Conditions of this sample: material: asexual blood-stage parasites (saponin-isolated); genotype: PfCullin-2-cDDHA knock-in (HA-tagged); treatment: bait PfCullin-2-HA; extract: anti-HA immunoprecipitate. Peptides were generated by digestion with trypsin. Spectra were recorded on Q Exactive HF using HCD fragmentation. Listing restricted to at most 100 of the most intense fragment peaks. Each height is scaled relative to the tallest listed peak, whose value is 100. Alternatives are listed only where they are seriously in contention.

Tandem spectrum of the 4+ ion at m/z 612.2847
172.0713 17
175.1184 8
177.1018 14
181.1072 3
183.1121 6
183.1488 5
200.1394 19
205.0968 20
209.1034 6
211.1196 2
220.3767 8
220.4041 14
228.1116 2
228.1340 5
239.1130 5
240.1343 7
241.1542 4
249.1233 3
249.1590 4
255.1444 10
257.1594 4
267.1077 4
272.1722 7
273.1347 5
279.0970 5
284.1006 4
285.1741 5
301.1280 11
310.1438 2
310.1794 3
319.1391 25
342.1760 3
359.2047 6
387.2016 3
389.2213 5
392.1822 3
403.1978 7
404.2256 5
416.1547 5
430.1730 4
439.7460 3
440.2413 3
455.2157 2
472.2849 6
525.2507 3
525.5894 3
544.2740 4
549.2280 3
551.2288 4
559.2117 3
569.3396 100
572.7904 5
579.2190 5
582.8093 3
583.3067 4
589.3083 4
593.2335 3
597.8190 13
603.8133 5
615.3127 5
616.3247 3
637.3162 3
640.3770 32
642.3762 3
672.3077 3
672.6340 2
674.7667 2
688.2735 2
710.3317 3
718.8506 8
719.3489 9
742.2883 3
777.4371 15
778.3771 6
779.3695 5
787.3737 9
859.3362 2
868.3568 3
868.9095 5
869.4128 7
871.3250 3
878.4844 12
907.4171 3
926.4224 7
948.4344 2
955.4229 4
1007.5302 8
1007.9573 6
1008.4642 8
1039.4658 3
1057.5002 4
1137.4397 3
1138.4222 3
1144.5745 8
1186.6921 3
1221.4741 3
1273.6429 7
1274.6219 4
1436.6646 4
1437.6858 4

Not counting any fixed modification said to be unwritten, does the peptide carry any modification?
Modifications to report: none.

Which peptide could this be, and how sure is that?
* FGNIYDYHYEHETHAPLSPR | 99%

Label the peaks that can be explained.
175.12 y1+, 272.17 y2+, 359.20 y3+, 472.28 y4+, 569.34 y5+, 285.17 y5++, 640.38 y6+, 777.44 y7+, 389.22 y7++, 878.48 y8+, 439.75 y8++, 1007.53 y9+, 1144.57 y10+, 572.79 y10++, 1273.64 y11+, 637.32 y11++, 718.85 y12++, 787.37 y13++, 525.25 y13+++, 868.91 y14++, 926.42 y15++, 1007.96 y16++, 672.31 y16+++, 205.10 b2+, 319.14 b3+, 255.14 y2-NH3+, 342.18 y3-NH3+, 228.13 y4-NH3++, 710.33 y12-NH3++, 778.38 y13-H2O++, 301.13 b3-H2O+, 177.10 a2+, 172.07 int(GN), 181.11 int(HA-CO), 209.10 int(HA), 211.12 int(TH-CO), 239.11 int(TH), 267.11 int(EH), 279.10 int(YD), 392.18 int(IYD), 416.15 int(DYH), 430.17 int(HYE), 559.21 int(YEHE), 579.22 int(YDYH), 593.23 int(YHYE), 525.59 y13+++ iso1, 719.35 y12++ iso1, 869.41 y14++ iso1, 1008.46 y16++ iso1

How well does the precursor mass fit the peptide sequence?
Computed m/z 612.2857, giving -1.7 ppm error.

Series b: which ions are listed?
b2 and b3.